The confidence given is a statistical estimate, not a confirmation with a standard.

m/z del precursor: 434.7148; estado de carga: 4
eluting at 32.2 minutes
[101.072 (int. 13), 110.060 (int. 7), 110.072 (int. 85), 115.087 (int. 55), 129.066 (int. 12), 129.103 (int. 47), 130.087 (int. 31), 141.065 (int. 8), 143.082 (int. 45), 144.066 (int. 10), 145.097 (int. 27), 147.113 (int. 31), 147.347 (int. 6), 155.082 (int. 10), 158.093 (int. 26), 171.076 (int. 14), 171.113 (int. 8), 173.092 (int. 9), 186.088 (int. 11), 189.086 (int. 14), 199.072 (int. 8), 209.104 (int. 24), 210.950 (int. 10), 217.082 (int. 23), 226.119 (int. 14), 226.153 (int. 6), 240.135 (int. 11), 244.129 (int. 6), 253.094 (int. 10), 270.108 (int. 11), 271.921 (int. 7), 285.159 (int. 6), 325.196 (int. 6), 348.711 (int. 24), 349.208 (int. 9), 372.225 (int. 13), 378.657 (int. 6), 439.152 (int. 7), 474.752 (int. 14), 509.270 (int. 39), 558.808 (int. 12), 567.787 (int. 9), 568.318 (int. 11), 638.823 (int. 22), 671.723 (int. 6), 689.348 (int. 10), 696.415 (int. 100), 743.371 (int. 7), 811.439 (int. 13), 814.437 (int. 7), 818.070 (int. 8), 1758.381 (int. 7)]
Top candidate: AATDTAADAHDPARPGAK, firm
Molecular formula: C71H114N24O27 | Calculated monoisotopic mass: 1734.8285 Da | Error: +0.9 ppm | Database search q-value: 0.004 | From protein: Alpha-2-macroglobulin (A2M, Q7SIH1) | Position in protein: 946-963 | Species: Bos taurus | Measured neutral mass: 1734.830 Da
Fragment ions:
101.072: int(GA-28)
110.072: imm H
115.087: a2
129.066: int(GA)
129.103: y1-18
130.087: y1-17
143.082: b2
145.097: int(AT-28)
147.113: y1
155.082: int(PG)
173.092: int(AT)
189.086: int(TD-28)
199.072: int(TD-18)
209.104: int(AH)
217.082: int(TD)
226.119: b3-18
244.129: b3
253.094: int(HD)
325.196: int(PAR)
348.711: y7^2
372.225: y4
474.752: y9^2
567.787: y11^2
638.823: y13^2
689.348: y14^2
696.415: y7
811.439: y8

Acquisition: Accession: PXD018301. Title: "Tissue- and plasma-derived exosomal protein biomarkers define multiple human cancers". The study covers Homo sapiens and Mus musculus. Conditions of this sample: material: exosomes from cell culture supernatant; extract: sequential ultracentrifugation, tryptic digest. Peptides were generated by digestion with trypsin. Fragmentation: HCD.